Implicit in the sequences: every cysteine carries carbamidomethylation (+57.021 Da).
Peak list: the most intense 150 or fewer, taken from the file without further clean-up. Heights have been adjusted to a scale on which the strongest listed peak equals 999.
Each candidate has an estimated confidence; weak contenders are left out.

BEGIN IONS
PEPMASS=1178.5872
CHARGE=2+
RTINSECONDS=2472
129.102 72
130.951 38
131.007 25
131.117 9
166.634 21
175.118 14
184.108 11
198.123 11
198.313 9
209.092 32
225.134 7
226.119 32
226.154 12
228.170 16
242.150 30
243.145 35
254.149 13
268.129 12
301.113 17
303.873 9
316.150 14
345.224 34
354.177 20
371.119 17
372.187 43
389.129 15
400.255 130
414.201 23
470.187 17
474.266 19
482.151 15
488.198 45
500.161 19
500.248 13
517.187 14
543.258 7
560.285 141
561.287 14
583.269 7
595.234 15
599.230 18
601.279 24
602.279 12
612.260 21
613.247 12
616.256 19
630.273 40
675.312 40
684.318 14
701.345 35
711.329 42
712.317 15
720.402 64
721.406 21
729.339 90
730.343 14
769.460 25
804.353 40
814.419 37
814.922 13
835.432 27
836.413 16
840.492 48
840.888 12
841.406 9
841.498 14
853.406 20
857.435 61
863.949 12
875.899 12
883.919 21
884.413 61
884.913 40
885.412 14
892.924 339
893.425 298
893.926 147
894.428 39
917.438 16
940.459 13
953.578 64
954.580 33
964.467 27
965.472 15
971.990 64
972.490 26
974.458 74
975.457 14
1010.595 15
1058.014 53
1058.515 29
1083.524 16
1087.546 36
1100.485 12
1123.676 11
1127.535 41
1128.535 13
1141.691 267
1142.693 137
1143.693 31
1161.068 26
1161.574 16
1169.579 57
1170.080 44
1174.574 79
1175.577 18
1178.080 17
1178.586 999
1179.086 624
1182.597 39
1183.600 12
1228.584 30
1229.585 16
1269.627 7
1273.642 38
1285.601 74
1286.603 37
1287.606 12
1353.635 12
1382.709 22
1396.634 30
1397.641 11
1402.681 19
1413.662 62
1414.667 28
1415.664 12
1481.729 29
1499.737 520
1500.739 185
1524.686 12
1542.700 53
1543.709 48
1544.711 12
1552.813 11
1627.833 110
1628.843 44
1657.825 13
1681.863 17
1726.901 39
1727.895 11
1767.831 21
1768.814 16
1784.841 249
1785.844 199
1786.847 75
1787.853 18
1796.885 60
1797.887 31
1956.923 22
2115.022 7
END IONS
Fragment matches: y(4) 400.255 | y(5) 560.285 | y(6) 675.312 | y(7) 804.353 | y(8) 917.438 | y(9) 974.458 | y(10) 1087.546 | y(11) 1174.574 | y(12) 1273.642 | y(13) 1402.681 | y(14) 1499.737 | y(15) 1627.833 | y(15)++ 814.419 | y(16) 1726.901 | y(16)++ 863.949 | y(18)++ 971.990 | y(20) 2115.022 | y(20)++ 1058.014 | b(2) 242.150 | b(4) 414.201 | b(6) 630.273 | b(7) 729.339 | b(8) 857.435 | b(10) 1083.524 | b(11) 1182.597 | b(12) 1269.627 | b(13) 1382.709 | b(15) 1552.813 | b(16) 1681.863 | b(17) 1796.885 | b(18) 1956.923 | y(1)-H2O 129.102 | y(2)-H2O 228.170 | y(5)-NH3 543.258 | y(14)-H2O 1481.729 | b(6)-H2O 612.260 | b(6)-NH3 613.247 | b(7)-H2O 711.329 | b(7)-NH3 712.317 | a(6) 602.279 | a(7) 701.345 | p-H2O++ 1169.579 | p++ 1178.586 | internal-KP 226.154 | internal-PGV 254.149 | internal-QGD 301.113 | internal-SEV 316.150 | internal-GDSE 389.129 | y(5) iso1 561.287 | b(7) iso1 730.343 | y(15)++ iso1 814.922 | y(18)++ iso1 972.490 | y(9) iso1 975.457 | y(20)++ iso1 1058.515 | p-H2O++ iso1 1170.080 | y(11) iso1 1175.577 | p++ iso1 1179.086 | b(11) iso1 1183.600 | y(14) iso1 1500.739 | y(15) iso1 1628.843 | y(16) iso1 1727.895 | b(17) iso1 1797.887
Proposed peptides:
1. LQGDSEVKPEVSLGLEDCPGVK (0.99)
Precursor mass error: -1.2 ppm | Explained intensity: 55% | Cleavages seen: 15 of 21 | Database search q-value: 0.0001 | From protein: Armadillo repeat-containing X-linked protein 1 (ARMCX1, Q9P291) | Location: 70-91 | Species: Homo sapiens | Neutral mass: 2355.160 Da

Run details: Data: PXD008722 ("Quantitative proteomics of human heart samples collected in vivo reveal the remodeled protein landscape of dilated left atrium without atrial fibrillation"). The sample derives from Homo sapiens. The sample was digested using trypsin. Which instrument and fragmentation? Q Exactive and HCD.